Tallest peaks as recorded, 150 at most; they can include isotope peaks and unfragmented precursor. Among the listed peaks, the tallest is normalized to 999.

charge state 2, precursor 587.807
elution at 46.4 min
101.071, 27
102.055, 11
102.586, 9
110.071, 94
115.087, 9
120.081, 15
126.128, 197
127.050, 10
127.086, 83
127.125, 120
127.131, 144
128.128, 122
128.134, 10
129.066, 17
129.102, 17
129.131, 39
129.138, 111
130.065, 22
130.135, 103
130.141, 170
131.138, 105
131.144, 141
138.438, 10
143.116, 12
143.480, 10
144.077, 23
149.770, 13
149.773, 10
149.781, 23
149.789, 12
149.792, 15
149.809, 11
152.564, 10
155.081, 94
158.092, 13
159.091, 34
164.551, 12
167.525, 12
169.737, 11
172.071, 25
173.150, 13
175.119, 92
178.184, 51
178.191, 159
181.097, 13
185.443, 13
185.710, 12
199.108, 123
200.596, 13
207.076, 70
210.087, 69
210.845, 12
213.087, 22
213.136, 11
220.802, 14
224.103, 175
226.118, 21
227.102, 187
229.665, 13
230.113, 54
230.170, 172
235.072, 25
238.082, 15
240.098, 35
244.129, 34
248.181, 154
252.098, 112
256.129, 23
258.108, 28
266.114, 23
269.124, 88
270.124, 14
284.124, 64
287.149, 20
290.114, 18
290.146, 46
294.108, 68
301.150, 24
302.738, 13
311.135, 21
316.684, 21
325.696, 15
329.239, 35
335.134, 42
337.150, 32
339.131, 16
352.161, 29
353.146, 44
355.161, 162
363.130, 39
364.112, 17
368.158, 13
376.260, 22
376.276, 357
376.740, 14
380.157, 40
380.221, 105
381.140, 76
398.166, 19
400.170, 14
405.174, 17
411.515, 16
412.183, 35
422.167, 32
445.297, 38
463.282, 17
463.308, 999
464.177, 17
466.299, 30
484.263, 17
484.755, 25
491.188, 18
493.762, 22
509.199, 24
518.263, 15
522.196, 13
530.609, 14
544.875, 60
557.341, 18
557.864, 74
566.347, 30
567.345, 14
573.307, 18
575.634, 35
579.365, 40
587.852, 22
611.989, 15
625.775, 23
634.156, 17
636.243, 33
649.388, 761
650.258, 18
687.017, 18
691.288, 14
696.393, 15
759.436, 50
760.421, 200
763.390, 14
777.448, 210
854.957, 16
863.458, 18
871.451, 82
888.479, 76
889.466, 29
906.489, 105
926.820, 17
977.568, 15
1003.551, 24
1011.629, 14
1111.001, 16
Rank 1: NGPEQWSK(+229.16)
How sure: 99%
Modified residues: a TMT 6/10/11-plex tag on K8 | Theoretical neutral mass: 1173.5981 Da | Explained intensity: 67% | Bonds covered: 6 of 7 | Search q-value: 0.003 | From protein: Carbonic anhydrase 1 (CA1, P00915) | Location: 12-19 | Species: Homo sapiens
Fragment ions: {"376.276": "y1", "463.308": "y2", "649.388": "y3", "777.448": "y4", "906.489": "y5", "1003.551": "y6", "172.071": "b2", "269.124": "b3", "398.166": "b4", "445.297": "y2-H2O", "759.436": "y4-H2O", "760.421": "y4-NH3", "380.221": "y4-H2O++", "888.479": "y5-H2O", "889.466": "y5-NH3", "493.762": "y6-NH3++", "252.098": "b3-NH3", "380.157": "b4-H2O", "381.140": "b4-NH3", "509.199": "b5-NH3", "144.077": "a2", "127.086": "GP-CO internal", "155.081": "GP internal", "199.108": "PE-CO internal", "227.102": "PE internal", "230.113": "EQ-CO internal", "240.098": "EQ-H2O internal", "258.108": "EQ internal", "266.114": "GPE-H2O internal", "284.124": "GPE internal", "337.150": "PEQ-H2O internal", "355.161": "PEQ internal", "412.183": "GPEQ internal", "101.071": "imm Q", "102.055": "imm E", "159.091": "imm W", "230.170": "whole tag", "126.128": "reporter ion", "127.125": "reporter ion", "127.131": "reporter ion", "128.128": "reporter ion", "128.134": "reporter ion", "129.131": "reporter ion", "129.138": "reporter ion", "130.135": "reporter ion", "130.141": "reporter ion", "131.138": "reporter ion", "131.144": "reporter ion"}

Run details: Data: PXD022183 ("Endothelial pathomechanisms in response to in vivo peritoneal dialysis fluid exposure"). Sample source (organism): Homo sapiens. The peptides result from digestion with trypsin. Fragment spectra were generated by HCD and measured on Q Exactive.